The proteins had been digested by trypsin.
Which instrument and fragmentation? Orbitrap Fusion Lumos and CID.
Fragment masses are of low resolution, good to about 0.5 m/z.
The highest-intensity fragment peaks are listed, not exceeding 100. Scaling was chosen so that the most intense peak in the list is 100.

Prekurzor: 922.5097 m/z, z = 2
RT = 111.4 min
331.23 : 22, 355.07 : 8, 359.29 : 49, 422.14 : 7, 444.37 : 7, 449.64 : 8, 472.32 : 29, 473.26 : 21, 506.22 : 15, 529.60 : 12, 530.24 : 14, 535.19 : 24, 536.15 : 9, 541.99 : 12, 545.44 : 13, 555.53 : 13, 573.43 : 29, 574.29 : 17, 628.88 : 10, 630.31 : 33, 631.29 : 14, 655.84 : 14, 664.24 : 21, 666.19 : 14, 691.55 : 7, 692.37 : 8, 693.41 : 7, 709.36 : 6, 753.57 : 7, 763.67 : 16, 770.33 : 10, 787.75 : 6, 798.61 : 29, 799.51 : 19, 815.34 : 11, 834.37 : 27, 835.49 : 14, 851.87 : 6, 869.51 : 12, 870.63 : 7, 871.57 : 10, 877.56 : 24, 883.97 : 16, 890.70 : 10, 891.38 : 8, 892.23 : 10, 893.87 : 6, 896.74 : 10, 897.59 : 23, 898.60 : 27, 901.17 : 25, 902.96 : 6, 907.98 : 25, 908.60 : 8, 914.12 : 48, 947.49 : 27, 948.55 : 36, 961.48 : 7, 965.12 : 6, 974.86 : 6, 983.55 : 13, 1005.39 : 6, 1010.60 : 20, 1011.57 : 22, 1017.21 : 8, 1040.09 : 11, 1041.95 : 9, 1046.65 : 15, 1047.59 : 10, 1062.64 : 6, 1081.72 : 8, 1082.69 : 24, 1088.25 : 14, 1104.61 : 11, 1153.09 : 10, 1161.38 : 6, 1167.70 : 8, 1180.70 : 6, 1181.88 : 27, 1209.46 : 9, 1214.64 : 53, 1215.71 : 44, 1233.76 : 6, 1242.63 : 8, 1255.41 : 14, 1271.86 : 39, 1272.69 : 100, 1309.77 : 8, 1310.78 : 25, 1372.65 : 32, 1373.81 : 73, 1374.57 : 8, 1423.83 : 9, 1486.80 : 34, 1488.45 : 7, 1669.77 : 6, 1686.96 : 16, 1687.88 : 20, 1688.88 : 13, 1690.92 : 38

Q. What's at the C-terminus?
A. Arginine [R].

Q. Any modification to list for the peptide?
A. Yes, specifically a TMT 6/10/11-plex tag on the N-terminus and carbamidomethylation on C13.

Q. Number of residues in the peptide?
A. The peptide is 15 residues long.

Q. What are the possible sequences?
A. [TMT6plex]-ELTGPAVLAVELC[Carbamidomethyl]SR (99%)

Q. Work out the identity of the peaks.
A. 331.23 (a1), 359.29 (b1), 422.14 (y3), 444.37 (a2), 472.32 (b2), 535.19 (y4), 536.15 (y4 M+1), 545.44 (a3), 573.43 (b3), 630.31 (b4), 631.29 (b4 M+1), 664.24 (y5), 709.36 (b5-H2O), 770.33 (a6), 798.61 (b6), 834.37 (y7), 835.49 (y7 M+1), 897.59 (b7), 947.49 (y8), 1010.60 (b8), 1046.65 (y9), 1047.59 (y9 M+1), 1081.72 (b9), 1180.70 (b10), 1214.64 (y11), 1215.71 (y11 M+1), 1271.86 (y12), 1309.77 (b11), 1372.65 (y13), 1669.77 (b14)

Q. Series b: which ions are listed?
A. b1, b2, b3, b4, b6, b7, b8, b9, b10, b11 and b14.